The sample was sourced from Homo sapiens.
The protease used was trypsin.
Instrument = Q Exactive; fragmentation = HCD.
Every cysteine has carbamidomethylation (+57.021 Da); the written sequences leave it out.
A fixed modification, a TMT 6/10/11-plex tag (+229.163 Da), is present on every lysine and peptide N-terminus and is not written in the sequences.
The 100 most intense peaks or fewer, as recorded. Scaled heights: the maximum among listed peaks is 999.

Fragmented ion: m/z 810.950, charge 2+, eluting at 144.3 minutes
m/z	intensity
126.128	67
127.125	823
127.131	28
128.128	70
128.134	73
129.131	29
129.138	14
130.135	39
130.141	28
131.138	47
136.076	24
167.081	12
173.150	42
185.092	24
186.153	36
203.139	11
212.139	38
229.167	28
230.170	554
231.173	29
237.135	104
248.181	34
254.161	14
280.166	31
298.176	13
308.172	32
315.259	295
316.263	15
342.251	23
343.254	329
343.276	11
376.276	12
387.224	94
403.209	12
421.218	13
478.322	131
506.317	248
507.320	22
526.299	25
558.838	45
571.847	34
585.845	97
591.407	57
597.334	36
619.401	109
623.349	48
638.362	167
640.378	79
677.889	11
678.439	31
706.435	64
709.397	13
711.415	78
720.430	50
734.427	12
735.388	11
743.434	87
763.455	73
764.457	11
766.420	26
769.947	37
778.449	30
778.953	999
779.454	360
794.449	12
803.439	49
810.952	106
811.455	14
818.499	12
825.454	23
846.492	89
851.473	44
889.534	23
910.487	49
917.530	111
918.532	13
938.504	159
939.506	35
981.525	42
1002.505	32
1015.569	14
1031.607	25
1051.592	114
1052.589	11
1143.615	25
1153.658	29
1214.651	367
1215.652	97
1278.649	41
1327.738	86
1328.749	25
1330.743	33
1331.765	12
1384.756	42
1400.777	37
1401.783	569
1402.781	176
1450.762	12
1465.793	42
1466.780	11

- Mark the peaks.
  778.953 [parent-64(2+)] | 127.125 [reporter ion] | 230.170 [intact tag] | 1214.651 [y12-64] | 779.454 [parent-64(2+) 13C] | 343.254 [b1] | 315.259 [a1] | 506.317 [b2] | 938.504 [y10-64] | 478.322 [a2] | 1051.592 [y11-64] | 917.530 [b7-64] | 619.401 [b3] | 810.952 [parent(2+)] | 1215.652 [y12-64 13C] | 387.224 [y4] | 846.492 [b6-64] | 640.378 [y6] | 711.415 [y7] | 763.455 [b5] | 128.134 [reporter ion] | 128.128 [reporter ion] | 126.128 [reporter ion] | 706.435 [b4] | 591.407 [a3] | 910.487 [b6] | 623.349 [y6-17] | 131.138 [reporter ion] | 851.473 [y9-64] | 981.525 [b7] | 1278.649 [y12] | 130.135 [reporter ion] | 939.506 [y10-64 13C] | 1002.505 [y10] | 280.166 [internal-PSL-18] | 678.439 [a4] | 231.173 [intact tag 13C] | 129.131 [reporter ion] | 127.131 [reporter ion] | 130.141 [reporter ion] | 526.299 [y5-17] | 136.076 [imm Y] | 507.320 [b2 13C] | 316.263 [a1 13C] | 129.138 [reporter ion] | 811.455 [parent(2+) 13C] | 918.532 [b7-64 13C] | 421.218 [y8-17(2+)] | 298.176 [internal-PSL] | 794.449 [y8-64] | 764.457 [b5 13C] | 203.139 [y2] | 1052.589 [y11-64 13C]

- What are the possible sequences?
  IYISGM[Oxidation]APRPSLA
Estimated confidence: 0.99

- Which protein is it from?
  Vitronectin (VTN, P04004), residues 354 to 366.

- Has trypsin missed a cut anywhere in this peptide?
  No.